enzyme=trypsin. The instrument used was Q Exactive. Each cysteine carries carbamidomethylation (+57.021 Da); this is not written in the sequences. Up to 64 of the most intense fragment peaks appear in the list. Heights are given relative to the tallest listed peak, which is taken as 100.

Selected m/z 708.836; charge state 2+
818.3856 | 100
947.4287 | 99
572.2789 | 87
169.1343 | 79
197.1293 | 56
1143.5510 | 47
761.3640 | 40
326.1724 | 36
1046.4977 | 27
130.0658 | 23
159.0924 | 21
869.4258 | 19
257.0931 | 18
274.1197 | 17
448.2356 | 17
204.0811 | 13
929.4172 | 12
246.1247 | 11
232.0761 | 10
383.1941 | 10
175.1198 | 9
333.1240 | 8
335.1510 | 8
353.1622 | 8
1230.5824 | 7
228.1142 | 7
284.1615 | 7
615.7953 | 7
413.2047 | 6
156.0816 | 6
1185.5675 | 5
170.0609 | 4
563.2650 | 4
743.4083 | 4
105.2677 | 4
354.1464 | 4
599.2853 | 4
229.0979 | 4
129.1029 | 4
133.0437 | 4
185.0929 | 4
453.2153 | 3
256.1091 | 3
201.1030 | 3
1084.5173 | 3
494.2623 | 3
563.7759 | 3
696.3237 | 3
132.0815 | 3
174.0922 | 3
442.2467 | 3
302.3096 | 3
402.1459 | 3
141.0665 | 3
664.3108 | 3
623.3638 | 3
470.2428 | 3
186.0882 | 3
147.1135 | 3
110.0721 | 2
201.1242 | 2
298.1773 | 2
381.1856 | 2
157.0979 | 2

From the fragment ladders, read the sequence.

Precursor at m/z 708.836 and 2+, hence neutral mass 1415.657 Da.

Reading the y ions from the C-terminus, with water plus a proton (19.018) as the start:
y1 175.1198: +156.1020 = R
y2 335.1510: +160.0312 = C(+57.02)
y3 448.2356: +113.0846 = L/I
y4 563.2650: +115.0294 = D
y5 664.3108: +101.0458 = T
y6 761.3640: +97.0532 = P
y7 818.3856: +57.0216 = G
y8 947.4287: +129.0431 = E
y9 1046.4977: +99.0690 = V
y10 1143.5510: +97.0533 = P
y11 1230.5824: +87.0314 = S
What is left from the last y ion to MH+: 186.08 = W

Here is the b series, read from the N-terminus and starting from a proton (1.007):
b2 274.1197: +273.1124 = a gap that could be C(+57.02) + L/I, or S + W
b4 470.2428: +196.1231 = a gap that could be P + V
b5 599.2853: +129.0425 = E

The peptide WSPVEGPTDICR is the match, with a theoretical mass of 1415.650 Da. The masses do not tell L from I, so that choice is not read from the ladders.

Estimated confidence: confident
Peak assignments:
C(cam) immonium: 133.0437
int(SP-CO): 157.0979
W immonium: 159.0924
int(PV-CO): 169.1343
y1: 175.1198
int(SP): 185.0929
int(PV): 197.1293
a2: 246.1247
b2-H2O: 256.1091
b2: 274.1197
int(SPV): 284.1615
int(PVE): 326.1724
y2: 335.1510
b3-H2O: 353.1622
y6(2+): 381.1856
int(PVEG): 383.1941
int(SPVE): 413.2047
a4: 442.2467
y3: 448.2356
b4: 470.2428
y4: 563.2650
y10(2+): 572.2789
b5: 599.2853
y11(2+): 615.7953
y5: 664.3108
y6: 761.3640
y7: 818.3856
y8-H2O: 929.4172
y8: 947.4287
y9: 1046.4977
y10: 1143.5510
y11: 1230.5824